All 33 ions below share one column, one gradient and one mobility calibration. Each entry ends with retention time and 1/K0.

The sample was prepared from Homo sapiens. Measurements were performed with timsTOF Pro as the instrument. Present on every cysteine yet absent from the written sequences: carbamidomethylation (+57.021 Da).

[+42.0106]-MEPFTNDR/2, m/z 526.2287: 55.2 min, 1/K0 0.853
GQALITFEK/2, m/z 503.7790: 46.6 min, 1/K0 0.862
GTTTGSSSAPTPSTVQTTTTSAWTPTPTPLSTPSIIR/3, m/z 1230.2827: 79.0 min, 1/K0 1.133
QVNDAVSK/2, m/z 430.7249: 3.6 min, 1/K0 0.780
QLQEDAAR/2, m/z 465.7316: 12.5 min, 1/K0 0.833
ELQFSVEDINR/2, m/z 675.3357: 60.0 min, 1/K0 0.955
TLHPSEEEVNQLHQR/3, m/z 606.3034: 29.3 min, 1/K0 0.919
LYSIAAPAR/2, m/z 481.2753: 39.5 min, 1/K0 0.830
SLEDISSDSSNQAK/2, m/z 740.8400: 30.9 min, 1/K0 0.987
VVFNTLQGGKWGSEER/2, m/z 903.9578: 48.6 min, 1/K0 1.169
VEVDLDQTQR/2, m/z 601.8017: 35.8 min, 1/K0 0.921
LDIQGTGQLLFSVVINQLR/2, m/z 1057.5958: 110.2 min, 1/K0 1.222
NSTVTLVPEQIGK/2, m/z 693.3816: 52.4 min, 1/K0 0.978
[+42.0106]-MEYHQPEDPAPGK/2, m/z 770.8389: 38.3 min, 1/K0 1.016
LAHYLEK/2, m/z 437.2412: 18.1 min, 1/K0 0.825
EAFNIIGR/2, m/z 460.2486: 49.1 min, 1/K0 0.805
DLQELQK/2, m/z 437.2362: 27.9 min, 1/K0 0.783
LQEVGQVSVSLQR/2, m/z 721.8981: 49.6 min, 1/K0 1.007
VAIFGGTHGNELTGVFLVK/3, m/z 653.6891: 77.9 min, 1/K0 0.951
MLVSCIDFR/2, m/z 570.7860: 61.4 min, 1/K0 0.887
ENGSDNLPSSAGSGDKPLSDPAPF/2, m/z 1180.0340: 61.2 min, 1/K0 1.229
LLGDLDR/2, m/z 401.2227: 38.8 min, 1/K0 0.779
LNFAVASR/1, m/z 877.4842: 40.0 min, 1/K0 1.226
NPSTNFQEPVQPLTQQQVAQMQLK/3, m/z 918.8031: 69.2 min, 1/K0 0.972
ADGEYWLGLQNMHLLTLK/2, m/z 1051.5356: 90.4 min, 1/K0 1.294
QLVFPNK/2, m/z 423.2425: 36.4 min, 1/K0 0.778
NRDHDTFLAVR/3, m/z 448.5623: 28.5 min, 1/K0 0.782
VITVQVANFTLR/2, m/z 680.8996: 72.2 min, 1/K0 0.996
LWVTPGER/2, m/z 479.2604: 41.9 min, 1/K0 0.819
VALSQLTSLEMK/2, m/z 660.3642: 67.5 min, 1/K0 0.982
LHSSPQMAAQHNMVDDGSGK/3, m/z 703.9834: 26.0 min, 1/K0 0.867
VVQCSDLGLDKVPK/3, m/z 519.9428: 44.3 min, 1/K0 0.849
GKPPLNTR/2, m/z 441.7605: 0.5 min, 1/K0 0.788